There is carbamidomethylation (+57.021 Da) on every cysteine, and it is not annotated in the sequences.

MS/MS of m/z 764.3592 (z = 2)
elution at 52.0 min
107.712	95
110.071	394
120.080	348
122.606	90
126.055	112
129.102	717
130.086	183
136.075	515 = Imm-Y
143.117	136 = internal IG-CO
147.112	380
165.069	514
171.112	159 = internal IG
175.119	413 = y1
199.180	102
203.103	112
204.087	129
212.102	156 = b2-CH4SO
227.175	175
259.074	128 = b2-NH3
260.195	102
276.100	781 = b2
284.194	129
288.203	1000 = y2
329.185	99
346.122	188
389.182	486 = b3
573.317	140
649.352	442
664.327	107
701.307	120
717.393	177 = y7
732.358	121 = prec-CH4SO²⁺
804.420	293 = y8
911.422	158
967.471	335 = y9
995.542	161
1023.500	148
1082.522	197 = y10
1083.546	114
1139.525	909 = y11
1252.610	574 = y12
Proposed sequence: M[Oxidation]QIGDYSGAVSDIR, confident
Modified residues: oxidation on M1 | Formula: C63H102N18O24S | Precursor mass error: +0.2 ppm | Intensity explained: 55% | Backbone bonds with an ion: 8 of 13 | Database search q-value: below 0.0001 | From protein: J domain-containing protein (A0A7M7Q1C1) | Measured neutral mass: 1526.704 Da | Stretches of unproven order: M1-Q2, G8-D12

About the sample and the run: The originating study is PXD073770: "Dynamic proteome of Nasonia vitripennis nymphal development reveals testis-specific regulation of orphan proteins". This sample is of Nasonia vitripennis origin. The enzyme used for digestion was trypsin. Instrument used: Q Exactive HF.